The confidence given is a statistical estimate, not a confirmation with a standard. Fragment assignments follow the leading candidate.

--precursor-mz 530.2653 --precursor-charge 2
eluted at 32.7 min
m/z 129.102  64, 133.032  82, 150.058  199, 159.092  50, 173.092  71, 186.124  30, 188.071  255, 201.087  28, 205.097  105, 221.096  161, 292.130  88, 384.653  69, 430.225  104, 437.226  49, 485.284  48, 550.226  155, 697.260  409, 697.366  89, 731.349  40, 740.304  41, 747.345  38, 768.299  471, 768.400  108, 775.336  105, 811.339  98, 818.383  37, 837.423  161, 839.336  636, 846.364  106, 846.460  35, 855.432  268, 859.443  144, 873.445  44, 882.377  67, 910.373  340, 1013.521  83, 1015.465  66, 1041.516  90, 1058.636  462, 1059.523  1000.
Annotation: {"y1 +W": 205.10, "y2 +S": 292.13, "y6": 731.35, "y7 +K": 859.44, "y7^2": 430.23, "b2 +AE": 201.09, "b4 +KR": 485.28, "b6 +PD": 697.37, "b7 +A": 768.40, "b8 +S": 855.43, "b8-18": 837.42, "a2": 173.09, "p": 1059.52, "imm. W": 159.09}
Leading candidate: AEKRPDASW
Probability correct: 99%
PTMs: none
Precursor mass error: +1.5 ppm
Organism: Homo sapiens
Neutral mass: 1058.516 Da
Further peaks fit a co-eluting peptide: RYDDM[+15.9949]AAAM, charge 2, m/z 530.22; its peaks: y1 150.06, y2 221.10, b4 550.23, b5 697.26, b6 768.30, b7 839.34, b8 910.37

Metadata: The analysed material came from Homo sapiens. Conditions of this sample: material: primary tumor tissue (sigmoid colon); clinical group: colon adenocarcinoma; extract: HLA class I peptides (W6/32 immunoprecipitation). Digestion protocol: none (no protease). What were the spectra measured on? Orbitrap Ascend.